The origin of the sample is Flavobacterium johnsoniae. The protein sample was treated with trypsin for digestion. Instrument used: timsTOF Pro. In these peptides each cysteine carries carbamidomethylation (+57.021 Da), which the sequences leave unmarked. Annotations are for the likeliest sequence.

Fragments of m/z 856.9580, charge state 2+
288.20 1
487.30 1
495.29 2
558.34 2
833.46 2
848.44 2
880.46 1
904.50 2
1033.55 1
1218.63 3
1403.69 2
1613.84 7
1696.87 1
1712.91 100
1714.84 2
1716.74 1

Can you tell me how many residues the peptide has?
Number of residues: 16.

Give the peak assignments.
prec = 1712.91, y15 = 1613.84, y11 = 1218.63, y13 = 1403.69, b5 = 495.29, y7 = 833.46, prec-NH3^2+ = 848.44, y8 = 904.50, y5 = 558.34, y9 = 1033.55, y4 = 487.30, b9 = 880.46, y2 = 288.20

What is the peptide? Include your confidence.
#1 VPIGQGQEAFQAAQLR [0.99]

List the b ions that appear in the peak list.
b5 and b9.

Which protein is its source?
Dipeptidyl aminopeptidase/acylaminoacyl peptidase (SAMN05444388_111135, A0A1M5THK4), residues 581 to 596; number of other genes with the same peptide: 1.

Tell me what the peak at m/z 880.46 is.
The signal at m/z 880.46 corresponds to b9, namely the first 9 residues (VPIGQGQEA), charge 1+.

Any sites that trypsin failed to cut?
No missed sites.